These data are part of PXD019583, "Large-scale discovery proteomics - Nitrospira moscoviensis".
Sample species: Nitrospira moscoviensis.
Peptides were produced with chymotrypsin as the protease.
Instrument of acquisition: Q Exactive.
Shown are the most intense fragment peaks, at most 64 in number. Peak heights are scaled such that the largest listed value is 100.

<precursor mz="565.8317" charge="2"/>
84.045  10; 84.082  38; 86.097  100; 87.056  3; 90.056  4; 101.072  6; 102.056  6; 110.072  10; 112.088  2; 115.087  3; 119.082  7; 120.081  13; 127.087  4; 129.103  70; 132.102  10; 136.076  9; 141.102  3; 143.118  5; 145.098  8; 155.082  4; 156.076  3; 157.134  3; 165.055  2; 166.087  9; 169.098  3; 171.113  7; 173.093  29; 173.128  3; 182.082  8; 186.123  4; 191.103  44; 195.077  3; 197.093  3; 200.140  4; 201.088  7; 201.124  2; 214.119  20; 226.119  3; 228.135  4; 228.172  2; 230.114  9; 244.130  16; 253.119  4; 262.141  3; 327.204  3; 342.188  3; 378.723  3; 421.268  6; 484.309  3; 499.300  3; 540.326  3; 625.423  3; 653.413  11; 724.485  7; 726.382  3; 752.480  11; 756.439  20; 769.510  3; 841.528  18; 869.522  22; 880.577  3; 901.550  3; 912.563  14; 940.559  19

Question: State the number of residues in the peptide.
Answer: 11 amino acid residues.

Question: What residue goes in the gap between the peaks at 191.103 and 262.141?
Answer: Taking the difference yields 71.038, in agreement with alanine (A), residue mass 71.037.

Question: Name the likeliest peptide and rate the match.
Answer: TQLRVTGIATA, probability 99%

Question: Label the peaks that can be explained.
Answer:
84.045  immonium Q-17
86.097  immonium L/I
90.056  y1
101.072  immonium Q
112.088  immonium R-17
143.118  int GI-28
171.113  int GI
173.093  y2-18
173.128  int VT-28
191.103  y2
201.124  int VT
230.114  b2
244.130  y3-18
262.141  y3
378.723  b7^2+
499.300  b4
756.439  b7
841.528  a8
869.522  b8
901.550  y9
912.563  a9
940.559  b9

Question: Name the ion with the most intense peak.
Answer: m/z 86.097: immonium L/I, the immonium ion of leucine or isoleucine.